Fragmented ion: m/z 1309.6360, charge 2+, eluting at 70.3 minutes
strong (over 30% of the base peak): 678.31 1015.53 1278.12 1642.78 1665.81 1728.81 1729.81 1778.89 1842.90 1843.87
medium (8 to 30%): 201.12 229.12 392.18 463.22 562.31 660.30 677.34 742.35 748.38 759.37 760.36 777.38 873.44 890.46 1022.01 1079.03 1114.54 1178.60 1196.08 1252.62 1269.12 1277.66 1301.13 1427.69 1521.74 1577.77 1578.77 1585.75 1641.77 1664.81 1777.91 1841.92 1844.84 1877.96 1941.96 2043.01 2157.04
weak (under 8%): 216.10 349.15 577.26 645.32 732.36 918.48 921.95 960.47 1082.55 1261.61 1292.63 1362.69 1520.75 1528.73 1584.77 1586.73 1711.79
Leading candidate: DLYANTVLSGGTTM(ox)YPGIADRMQK (50%); or DLYANTVLSGGTTM(ox)YPGLADRMQK (50%)
I/L variants: identical fragment masses.
Neutral mass: 2617.257 Da
Peak labels, assuming the first:
a2	201.12
int(NT)	216.10
b2	229.12
int(YAN)	349.15
b3	392.18
b4	463.22
y4	562.31
b5	577.26
b6-H2O	660.30
y5	677.34
b6	678.31
y6	748.38
b7-H2O	759.37
b7	777.38
b8-NH3	873.44
b8	890.46
y8	918.48
b9-NH3	960.47
y9	1015.53
y10	1178.60
precursor-NH3²⁺	1301.13
y12-CH4SO	1362.69
y14-CH4SO	1520.75
y14-CH4SO+i	1521.74
y15-CH4SO	1577.77
y15-CH4SO+i	1578.77
y15	1641.77
y15+i	1642.78
y16-CH4SO	1664.81
y16-CH4SO+i	1665.81
y16-NH3	1711.79
y16	1728.81
y16+i	1729.81

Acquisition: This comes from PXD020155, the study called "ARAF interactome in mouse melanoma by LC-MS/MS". The origin of the sample is Mus musculus. Protein digestion was performed with trypsin. These are HCD spectra acquired on Q Exactive HF-X.